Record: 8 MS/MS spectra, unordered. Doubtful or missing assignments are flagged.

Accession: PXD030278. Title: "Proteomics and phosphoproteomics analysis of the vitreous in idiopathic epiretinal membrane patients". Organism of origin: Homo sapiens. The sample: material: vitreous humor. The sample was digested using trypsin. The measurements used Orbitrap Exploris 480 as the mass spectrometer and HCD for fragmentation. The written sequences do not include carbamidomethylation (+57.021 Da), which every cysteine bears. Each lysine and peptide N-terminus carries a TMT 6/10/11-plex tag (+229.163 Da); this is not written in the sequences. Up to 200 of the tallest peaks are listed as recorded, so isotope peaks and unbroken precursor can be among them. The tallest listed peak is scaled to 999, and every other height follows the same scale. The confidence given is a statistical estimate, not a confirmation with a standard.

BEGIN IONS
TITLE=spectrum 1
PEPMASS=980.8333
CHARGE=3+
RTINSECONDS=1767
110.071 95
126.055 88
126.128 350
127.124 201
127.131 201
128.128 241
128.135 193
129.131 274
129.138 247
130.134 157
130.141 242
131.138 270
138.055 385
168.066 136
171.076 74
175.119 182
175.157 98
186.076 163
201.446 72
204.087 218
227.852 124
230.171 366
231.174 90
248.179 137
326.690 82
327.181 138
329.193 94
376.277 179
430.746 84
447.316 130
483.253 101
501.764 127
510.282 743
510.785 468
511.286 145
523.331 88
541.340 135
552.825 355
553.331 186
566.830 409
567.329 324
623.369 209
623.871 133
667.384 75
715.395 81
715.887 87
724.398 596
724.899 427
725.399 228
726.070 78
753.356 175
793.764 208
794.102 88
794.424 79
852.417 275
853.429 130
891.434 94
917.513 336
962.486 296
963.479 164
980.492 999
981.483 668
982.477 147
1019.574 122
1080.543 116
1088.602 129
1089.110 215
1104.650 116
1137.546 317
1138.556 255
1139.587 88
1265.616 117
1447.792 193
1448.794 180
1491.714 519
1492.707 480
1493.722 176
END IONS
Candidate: HRQ(+0.98)GPVNLLSDPEQGVEVTGQYER as its M+2 isotope
Est. probability: 0.45
Alternative assignments: HRQGPVN(+0.98)LLSDPEQGVEVTGQYER as its M+2 isotope, probability 0.35; something else, probability 0.20
Explained peaks (best match): 110.071 (immonium H), 126.128 (reporter ion), 127.124 (reporter ion), 127.131 (reporter ion), 128.128 (reporter ion), 128.135 (reporter ion), 129.131 (reporter ion), 129.138 (reporter ion), 130.134 (reporter ion), 130.141 (reporter ion), 131.138 (reporter ion), 175.119 (y1), 230.171 (whole tag), 231.174 (whole tag isotope), 326.690 (b3++), 510.282 (b7++), 510.785 (b7++ isotope), 511.286 (b7++ 2nd isotope), 523.331 (b2), 566.830 (b8++), 567.329 (b8++ isotope), 623.369 (b9++), 623.871 (b9++ isotope), 715.395 (b11-H2O++), 715.887 (b11-NH3++), 724.398 (b11++), 724.899 (b11++ isotope), 725.399 (b11++ 2nd isotope), 753.356 (y6), 852.417 (y7), 1080.543 (y9), 1265.616 (y11), 1447.792 (b11), 1448.794 (b11 isotope), 1491.714 (y13), 1492.707 (y13 isotope), 1493.722 (y13 2nd isotope)

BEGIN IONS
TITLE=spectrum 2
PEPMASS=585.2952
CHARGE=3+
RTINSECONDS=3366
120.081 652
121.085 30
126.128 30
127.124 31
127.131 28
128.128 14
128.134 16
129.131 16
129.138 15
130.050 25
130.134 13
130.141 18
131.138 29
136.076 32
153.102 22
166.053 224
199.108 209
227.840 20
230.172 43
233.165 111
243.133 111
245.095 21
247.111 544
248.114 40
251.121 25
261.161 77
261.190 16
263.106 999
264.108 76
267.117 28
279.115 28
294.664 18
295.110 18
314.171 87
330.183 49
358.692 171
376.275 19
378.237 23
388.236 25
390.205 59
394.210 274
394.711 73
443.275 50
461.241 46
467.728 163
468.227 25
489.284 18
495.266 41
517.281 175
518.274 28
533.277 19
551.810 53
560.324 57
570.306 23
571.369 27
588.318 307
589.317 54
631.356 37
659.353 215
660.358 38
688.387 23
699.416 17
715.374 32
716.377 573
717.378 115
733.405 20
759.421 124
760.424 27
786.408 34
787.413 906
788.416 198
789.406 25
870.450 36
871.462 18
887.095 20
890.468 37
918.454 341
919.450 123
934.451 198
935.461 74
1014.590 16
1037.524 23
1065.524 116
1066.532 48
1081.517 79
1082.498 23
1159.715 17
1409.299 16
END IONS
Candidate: GTEAAGAMFLEAIPM(+15.99)
Est. probability: 0.85
Alternative assignments: GTEAAGAM(+15.99)FLEAIPM, probability 0.10
The fragments leave the site open.
Modified residues: oxidation on M15; Source protein: Alpha-1-antitrypsin (SERPINA1, P01009); Residues: 368-382; Organism: Homo sapiens
Explained peaks (best match): 120.081 (immonium F), 121.085 (immonium F isotope), 126.128 (reporter ion), 127.124 (reporter ion), 127.131 (reporter ion), 128.128 (reporter ion), 128.134 (reporter ion), 129.131 (reporter ion), 129.138 (reporter ion), 130.134 (reporter ion), 130.141 (reporter ion), 131.138 (reporter ion), 166.053 (y1), 199.108 (y2-CH4SO), 230.172 (whole tag), 233.165 (int. FL-CO), 243.133 (int. LE), 245.095 (y2-H2O), 251.121 (int. MF-CO), 261.161 (int. FL), 263.106 (y2), 264.108 (y2 isotope), 279.115 (int. MF), 314.171 (int. LEA), 388.236 (b2), 390.205 (int. FLE), 461.241 (int. FLEA), 489.284 (a3), 517.281 (b3), 560.324 (a4), 570.306 (b4-H2O), 588.318 (b4), 589.317 (b4 isotope), 659.353 (b5), 660.358 (b5 isotope), 716.377 (b6), 717.378 (b6 isotope), 759.421 (a7), 760.424 (a7 isotope), 787.413 (b7), 788.416 (b7 isotope), 918.454 (b8), 919.450 (b8 isotope), 1037.524 (a9), 1065.524 (b9), 1066.532 (b9 isotope)

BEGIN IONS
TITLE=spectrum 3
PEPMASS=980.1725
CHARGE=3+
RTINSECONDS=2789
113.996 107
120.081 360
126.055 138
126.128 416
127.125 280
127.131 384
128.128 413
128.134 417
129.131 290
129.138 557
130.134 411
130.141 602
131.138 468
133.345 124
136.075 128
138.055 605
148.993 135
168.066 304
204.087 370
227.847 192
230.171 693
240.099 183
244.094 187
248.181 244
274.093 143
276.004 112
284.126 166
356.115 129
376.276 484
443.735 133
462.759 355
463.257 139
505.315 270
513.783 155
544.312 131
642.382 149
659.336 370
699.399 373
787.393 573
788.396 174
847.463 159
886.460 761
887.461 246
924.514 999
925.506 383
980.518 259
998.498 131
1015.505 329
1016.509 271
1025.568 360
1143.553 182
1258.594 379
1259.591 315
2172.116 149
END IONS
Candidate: QWDQVEQDLADELITPQGHEK as its M+1 isotope
Est. probability: 0.99
Modified residues: only the fixed ones; Source protein: N-acetylglucosamine-1-phosphotransferase subunit gamma (GNPTG, Q9UJJ9); Residues: 187-207; Organism: Homo sapiens
Explained peaks: 126.128 (reporter ion), 127.125 (reporter ion), 127.131 (reporter ion), 128.128 (reporter ion), 128.134 (reporter ion), 129.131 (reporter ion), 129.138 (reporter ion), 130.134 (reporter ion), 130.141 (reporter ion), 131.138 (reporter ion), 230.171 (whole tag), 244.094 (int. DQ), 376.276 (y1), 462.759 (y6++), 463.257 (y6++ isotope), 505.315 (y2), 544.312 (b2), 642.382 (y3), 659.336 (b3), 699.399 (y4), 787.393 (b4), 788.396 (b4 isotope), 886.460 (b5), 887.461 (b5 isotope), 924.514 (y6), 1015.505 (b6), 1016.509 (b6 isotope), 1025.568 (y7), 1143.553 (b7), 1258.594 (b8), 1259.591 (b8 isotope)

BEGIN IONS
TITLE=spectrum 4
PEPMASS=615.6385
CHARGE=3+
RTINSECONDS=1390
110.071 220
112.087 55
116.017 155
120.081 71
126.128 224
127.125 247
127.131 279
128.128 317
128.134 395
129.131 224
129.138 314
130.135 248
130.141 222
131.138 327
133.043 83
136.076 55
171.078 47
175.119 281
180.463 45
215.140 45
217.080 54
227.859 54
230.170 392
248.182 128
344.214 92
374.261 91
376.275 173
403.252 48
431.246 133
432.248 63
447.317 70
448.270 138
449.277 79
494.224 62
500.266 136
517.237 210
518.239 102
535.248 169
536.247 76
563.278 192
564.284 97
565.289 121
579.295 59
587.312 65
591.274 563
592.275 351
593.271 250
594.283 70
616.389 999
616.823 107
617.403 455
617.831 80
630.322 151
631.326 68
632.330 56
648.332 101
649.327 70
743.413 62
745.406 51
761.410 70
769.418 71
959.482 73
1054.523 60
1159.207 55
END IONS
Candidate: none found

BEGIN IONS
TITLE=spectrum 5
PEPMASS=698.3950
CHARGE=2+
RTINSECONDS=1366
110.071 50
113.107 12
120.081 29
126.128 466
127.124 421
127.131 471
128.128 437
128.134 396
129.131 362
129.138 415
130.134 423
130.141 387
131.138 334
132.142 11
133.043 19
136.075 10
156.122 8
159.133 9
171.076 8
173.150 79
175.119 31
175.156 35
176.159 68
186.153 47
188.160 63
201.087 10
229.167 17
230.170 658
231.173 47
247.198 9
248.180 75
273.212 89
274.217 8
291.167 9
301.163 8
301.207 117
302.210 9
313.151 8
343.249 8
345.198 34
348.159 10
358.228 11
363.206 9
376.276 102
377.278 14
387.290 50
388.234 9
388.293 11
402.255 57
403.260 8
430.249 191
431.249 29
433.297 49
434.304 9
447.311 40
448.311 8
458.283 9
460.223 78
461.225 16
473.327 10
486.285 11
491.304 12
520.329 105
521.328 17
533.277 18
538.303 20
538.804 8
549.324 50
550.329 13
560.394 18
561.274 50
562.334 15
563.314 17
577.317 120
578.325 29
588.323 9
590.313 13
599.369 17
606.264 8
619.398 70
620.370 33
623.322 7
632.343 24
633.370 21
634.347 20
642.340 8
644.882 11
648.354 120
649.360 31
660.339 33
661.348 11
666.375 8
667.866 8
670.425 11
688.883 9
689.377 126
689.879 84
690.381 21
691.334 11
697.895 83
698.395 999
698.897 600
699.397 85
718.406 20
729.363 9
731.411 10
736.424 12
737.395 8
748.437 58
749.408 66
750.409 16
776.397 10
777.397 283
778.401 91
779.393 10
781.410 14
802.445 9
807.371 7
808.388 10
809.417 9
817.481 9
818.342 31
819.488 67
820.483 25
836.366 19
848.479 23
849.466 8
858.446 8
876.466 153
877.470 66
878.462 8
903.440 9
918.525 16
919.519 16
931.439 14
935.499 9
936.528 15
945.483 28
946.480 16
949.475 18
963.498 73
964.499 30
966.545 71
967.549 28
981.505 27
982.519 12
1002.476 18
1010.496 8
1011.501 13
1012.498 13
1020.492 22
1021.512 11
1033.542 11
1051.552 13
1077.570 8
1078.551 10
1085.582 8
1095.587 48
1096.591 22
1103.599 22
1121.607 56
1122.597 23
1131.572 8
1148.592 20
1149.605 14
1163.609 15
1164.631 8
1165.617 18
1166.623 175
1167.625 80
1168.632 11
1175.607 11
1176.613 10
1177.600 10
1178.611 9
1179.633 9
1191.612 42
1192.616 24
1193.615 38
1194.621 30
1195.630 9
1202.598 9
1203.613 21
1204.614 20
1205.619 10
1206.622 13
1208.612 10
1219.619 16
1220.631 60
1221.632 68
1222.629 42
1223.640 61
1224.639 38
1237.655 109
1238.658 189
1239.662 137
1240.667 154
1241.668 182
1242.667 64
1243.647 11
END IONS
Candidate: AQ(+0.98)FDLAFVVR
Est. probability: 0.65
Alternative assignments: SMTVEVSGK, probability 0.05; something else, probability 0.30
Another sequence also explains some of the peaks.
Explained peaks (best match): 120.081 (immonium F), 126.128 (reporter ion), 127.124 (reporter ion), 127.131 (reporter ion), 128.128 (reporter ion), 128.134 (reporter ion), 129.131 (reporter ion), 129.138 (reporter ion), 130.134 (reporter ion), 130.141 (reporter ion), 131.138 (reporter ion), 132.142 (reporter ion isotope), 175.119 (y1), 230.170 (whole tag), 231.173 (whole tag isotope), 273.212 (a1), 274.217 (a1 isotope), 301.207 (b1), 302.210 (b1 isotope), 402.255 (a2), 403.260 (a2 isotope), 430.249 (b2), 431.249 (b2 isotope), 520.329 (y4), 521.328 (y4 isotope), 549.324 (a3), 550.329 (a3 isotope), 577.317 (b3), 578.325 (b3 isotope), 689.377 (parent-H2O++), 689.879 (parent-H2O++ isotope), 690.381 (parent-H2O++ 2nd isotope), 698.395 (parent++), 698.897 (parent++ isotope), 699.397 (parent++ 2nd isotope), 802.445 (y7-NH3), 858.446 (b6-H2O), 876.466 (b6), 877.470 (b6 isotope), 966.545 (y8), 967.549 (y8 isotope), 1077.570 (y9-H2O), 1078.551 (y9-NH3), 1095.587 (y9), 1096.591 (y9 isotope)

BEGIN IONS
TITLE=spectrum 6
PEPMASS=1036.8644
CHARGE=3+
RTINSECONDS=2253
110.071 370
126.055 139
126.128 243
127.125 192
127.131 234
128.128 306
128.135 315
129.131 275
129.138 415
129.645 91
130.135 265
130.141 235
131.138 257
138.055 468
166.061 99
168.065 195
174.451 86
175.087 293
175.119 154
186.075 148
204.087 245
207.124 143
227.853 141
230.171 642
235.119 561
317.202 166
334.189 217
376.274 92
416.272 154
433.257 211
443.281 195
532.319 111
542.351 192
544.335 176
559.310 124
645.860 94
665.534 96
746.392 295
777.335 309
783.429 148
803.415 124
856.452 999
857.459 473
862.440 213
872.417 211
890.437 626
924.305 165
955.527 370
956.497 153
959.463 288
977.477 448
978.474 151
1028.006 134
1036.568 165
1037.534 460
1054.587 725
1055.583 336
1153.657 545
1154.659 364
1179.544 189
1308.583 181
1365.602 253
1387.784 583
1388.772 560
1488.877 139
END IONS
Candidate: SVGASDGSSW(+15.99)EGVGVTPHVVVPAEEALAR
Est. probability: 0.90
Modified residues: oxidation on W10; Source protein: Retinol-binding protein 3 (RBP3, P10745); Residues: 1197-1225; Organism: Homo sapiens
Explained peaks: 110.071 (immonium H), 126.128 (reporter ion), 127.125 (reporter ion), 127.131 (reporter ion), 128.128 (reporter ion), 128.135 (reporter ion), 129.131 (reporter ion), 129.138 (reporter ion), 130.135 (reporter ion), 130.141 (reporter ion), 131.138 (reporter ion), 175.119 (y1), 207.124 (int. PH-CO), 230.171 (whole tag), 235.119 (int. PH), 317.202 (b1), 334.189 (int. PHV), 416.272 (b2), 433.257 (int. PHVV), 544.335 (b4), 559.310 (y5), 645.860 (y12++), 746.392 (b6), 803.415 (b7), 856.452 (y8), 857.459 (y8 isotope), 872.417 (b8-H2O), 890.437 (b8), 955.527 (y9), 959.463 (b9-H2O), 977.477 (b9), 978.474 (b9 isotope), 1028.006 (b19++), 1054.587 (y10), 1055.583 (y10 isotope), 1153.657 (y11), 1154.659 (y11 isotope), 1179.544 (b10), 1308.583 (b11), 1365.602 (b12), 1387.784 (y13)

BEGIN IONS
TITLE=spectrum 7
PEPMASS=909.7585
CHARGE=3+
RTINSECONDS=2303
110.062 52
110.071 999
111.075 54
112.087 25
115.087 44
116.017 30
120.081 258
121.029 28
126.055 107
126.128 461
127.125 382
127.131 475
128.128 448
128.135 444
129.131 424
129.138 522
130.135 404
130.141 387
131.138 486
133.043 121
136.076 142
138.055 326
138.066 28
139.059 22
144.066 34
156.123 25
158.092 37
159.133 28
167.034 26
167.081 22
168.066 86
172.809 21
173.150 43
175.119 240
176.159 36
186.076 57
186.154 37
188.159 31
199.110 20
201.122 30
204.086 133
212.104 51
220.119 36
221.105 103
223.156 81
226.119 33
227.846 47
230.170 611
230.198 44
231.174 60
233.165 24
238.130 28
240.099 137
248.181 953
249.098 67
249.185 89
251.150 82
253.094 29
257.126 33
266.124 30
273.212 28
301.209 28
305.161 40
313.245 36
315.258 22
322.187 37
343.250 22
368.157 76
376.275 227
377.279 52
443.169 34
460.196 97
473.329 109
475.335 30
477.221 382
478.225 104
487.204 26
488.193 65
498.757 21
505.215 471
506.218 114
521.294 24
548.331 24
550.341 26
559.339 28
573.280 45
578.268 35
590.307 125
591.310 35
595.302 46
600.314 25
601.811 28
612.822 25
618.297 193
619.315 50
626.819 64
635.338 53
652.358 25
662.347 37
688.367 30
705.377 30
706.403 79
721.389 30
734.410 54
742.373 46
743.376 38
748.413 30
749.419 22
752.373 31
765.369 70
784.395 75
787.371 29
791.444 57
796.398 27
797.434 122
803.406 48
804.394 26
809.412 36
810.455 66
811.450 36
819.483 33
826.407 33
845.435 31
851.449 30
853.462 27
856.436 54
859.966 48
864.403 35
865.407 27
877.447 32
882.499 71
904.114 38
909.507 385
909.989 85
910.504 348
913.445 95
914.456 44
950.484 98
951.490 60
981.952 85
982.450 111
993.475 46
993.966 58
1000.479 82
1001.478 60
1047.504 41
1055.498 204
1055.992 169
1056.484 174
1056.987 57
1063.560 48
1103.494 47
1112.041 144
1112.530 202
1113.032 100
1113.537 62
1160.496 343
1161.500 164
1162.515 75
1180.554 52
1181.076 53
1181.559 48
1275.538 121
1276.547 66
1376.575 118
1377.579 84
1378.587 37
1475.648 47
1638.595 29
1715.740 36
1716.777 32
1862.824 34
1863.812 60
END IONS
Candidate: QQQHLFGSN(-17.03)VTDCSGNFCLFR
Est. probability: 0.25
Alternative assignments: Q(-17.03)QQHLFGSNVTDCSGNFCLFR, probability 0.15; QQ(-17.03)QHLFGSNVTDCSGNFCLFR, probability 0.15; QQQ(-17.03)HLFGSNVTDCSGNFCLFR, probability 0.15; something else, probability 0.30
The fragments leave the site open.
Explained peaks (best match): 110.071 (immonium H), 111.075 (immonium H isotope), 112.087 (immonium R-NH3), 120.081 (immonium F), 126.128 (reporter ion), 127.125 (reporter ion), 127.131 (reporter ion), 128.128 (reporter ion), 128.135 (reporter ion), 129.131 (reporter ion), 129.138 (reporter ion), 130.135 (reporter ion), 130.141 (reporter ion), 131.138 (reporter ion), 133.043 (immonium C(cam)), 158.092 (y1-NH3), 175.119 (y1), 230.170 (whole tag), 231.174 (whole tag isotope), 305.161 (y2-NH3), 322.187 (y2), 578.268 (y4-NH3), 595.302 (y4), 618.297 (b9-NH3++), 626.819 (b9++), 742.373 (y5), 743.376 (y5 isotope), 784.395 (b12++), 864.403 (b13++), 913.445 (y7), 914.456 (y7 isotope), 982.450 (y8-H2O), 1000.479 (y8), 1001.478 (y8 isotope), 1160.496 (y9), 1161.500 (y9 isotope), 1275.538 (y10), 1276.547 (y10 isotope), 1376.575 (y11), 1377.579 (y11 isotope), 1378.587 (y11 2nd isotope), 1475.648 (y12), 1863.812 (y16)

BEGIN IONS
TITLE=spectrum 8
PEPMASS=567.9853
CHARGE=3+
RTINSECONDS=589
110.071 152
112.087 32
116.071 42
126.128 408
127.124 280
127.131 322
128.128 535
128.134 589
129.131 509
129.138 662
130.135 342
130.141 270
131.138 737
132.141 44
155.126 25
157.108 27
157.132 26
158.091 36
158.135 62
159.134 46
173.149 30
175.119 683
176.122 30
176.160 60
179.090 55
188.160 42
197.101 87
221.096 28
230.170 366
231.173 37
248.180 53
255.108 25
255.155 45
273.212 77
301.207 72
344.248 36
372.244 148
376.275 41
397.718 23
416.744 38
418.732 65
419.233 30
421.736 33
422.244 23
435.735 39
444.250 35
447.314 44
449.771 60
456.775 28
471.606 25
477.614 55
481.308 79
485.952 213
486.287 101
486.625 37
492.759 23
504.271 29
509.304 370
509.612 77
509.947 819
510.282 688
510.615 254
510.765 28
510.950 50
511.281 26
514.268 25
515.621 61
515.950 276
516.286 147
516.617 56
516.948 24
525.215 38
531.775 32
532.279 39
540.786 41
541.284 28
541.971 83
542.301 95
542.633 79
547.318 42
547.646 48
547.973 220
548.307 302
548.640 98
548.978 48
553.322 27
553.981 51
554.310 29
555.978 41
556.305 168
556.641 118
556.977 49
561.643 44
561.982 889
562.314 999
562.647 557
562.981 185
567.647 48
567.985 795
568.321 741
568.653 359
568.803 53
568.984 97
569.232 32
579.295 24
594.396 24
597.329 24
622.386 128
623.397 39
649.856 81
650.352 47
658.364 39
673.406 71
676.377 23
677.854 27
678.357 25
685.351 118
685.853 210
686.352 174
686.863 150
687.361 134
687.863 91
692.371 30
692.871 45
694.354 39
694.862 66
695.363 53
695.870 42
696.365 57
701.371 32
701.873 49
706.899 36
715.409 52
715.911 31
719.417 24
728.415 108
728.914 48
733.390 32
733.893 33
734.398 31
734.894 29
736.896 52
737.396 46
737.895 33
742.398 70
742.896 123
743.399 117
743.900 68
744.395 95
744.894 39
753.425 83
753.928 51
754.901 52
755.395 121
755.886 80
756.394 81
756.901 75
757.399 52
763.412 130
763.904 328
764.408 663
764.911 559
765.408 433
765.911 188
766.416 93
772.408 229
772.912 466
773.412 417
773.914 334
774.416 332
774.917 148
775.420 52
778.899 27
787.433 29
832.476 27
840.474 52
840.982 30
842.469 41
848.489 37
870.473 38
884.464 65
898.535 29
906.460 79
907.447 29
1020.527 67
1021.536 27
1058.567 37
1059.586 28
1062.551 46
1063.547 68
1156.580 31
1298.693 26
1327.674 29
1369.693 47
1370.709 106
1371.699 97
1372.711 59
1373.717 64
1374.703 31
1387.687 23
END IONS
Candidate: AAHIPENAKDR with a sodium ion in place of a proton (+21.982 Da) (unlocalised)
Est. probability: 0.90
Source protein: Retinol-binding protein 3 (RBP3, P10745); Residues: 1000-1010; Organism: Homo sapiens
Explained peaks: 110.071 (immonium H), 112.087 (immonium R-NH3), 126.128 (reporter ion), 127.124 (reporter ion), 127.131 (reporter ion), 128.128 (reporter ion), 128.134 (reporter ion), 129.131 (reporter ion), 129.138 (reporter ion), 130.135 (reporter ion), 130.141 (reporter ion), 131.138 (reporter ion), 132.141 (reporter ion isotope), 157.108 (y1-H2O), 158.091 (y1-NH3), 175.119 (y1), 176.122 (y1 isotope), 230.170 (whole tag), 231.173 (whole tag isotope), 255.155 (b3++), 273.212 (a1), 301.207 (b1), 344.248 (a2), 372.244 (b2), 416.744 (y5++), 435.735 (b6++), 481.308 (a3), 492.759 (b7++), 509.304 (b3), 531.775 (y7-H2O++), 532.279 (y7-NH3++), 540.786 (y7++), 541.284 (y7++ isotope), 561.982 (parent-H2O+++), 562.314 (parent-H2O+++ isotope), 562.647 (parent-H2O+++ 2nd isotope), 562.981 (parent-H2O+++ 3rd isotope), 567.985 (parent+++), 568.321 (parent+++ isotope), 568.653 (parent+++ 2nd isotope), 568.984 (parent+++ 3rd isotope), 594.396 (a4), 597.329 (y8++), 622.386 (b4), 692.371 (y10-H2O++), 692.871 (y10-NH3++), 701.371 (y10++), 701.873 (y10++ isotope), 706.899 (b9++), 764.408 (b10++), 764.911 (b10++ isotope), 765.408 (b10++ 2nd isotope), 765.911 (b10++ 3rd isotope), 832.476 (y5), 842.469 (a6), 870.473 (b6), 1062.551 (y7-H2O), 1063.547 (y7-NH3)